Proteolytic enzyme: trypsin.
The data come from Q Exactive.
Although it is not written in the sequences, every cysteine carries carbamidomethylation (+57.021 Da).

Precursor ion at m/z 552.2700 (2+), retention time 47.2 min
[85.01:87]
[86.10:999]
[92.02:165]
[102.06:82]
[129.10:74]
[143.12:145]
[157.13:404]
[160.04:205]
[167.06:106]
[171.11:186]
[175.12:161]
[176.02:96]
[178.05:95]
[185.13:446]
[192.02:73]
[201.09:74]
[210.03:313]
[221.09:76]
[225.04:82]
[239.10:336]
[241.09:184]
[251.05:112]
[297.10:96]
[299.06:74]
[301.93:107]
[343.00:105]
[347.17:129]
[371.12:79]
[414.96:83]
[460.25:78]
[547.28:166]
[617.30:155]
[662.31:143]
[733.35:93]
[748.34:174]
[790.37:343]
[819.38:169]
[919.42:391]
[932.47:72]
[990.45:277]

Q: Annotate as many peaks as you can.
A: 175.12: y1 +R; 347.17: y3 +GD; 460.25: y4 +L; 547.28: y5 +S; 662.31: y6 +D; 733.35: y7 +A; 790.37: y8 +G; 919.42: y9 +E; 990.45: y10 +A; 185.13: b2 +IA; 157.13: a2; 143.12: internal LG-CO; 171.11: internal LG; 201.09: internal AE; 86.10: immonium L/I; 102.06: immonium E

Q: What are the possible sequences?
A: IAEGADSLGDR (0.99)

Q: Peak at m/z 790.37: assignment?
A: The peak at m/z 790.37 is y8: the last 8 residues (GADSLGDR), charge 1+.

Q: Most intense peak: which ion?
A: Identity of m/z 86.10: immonium L/I - the immonium ion of leucine or isoleucine.

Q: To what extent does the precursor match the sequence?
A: Expected m/z 552.2700; deviation 0.0 ppm.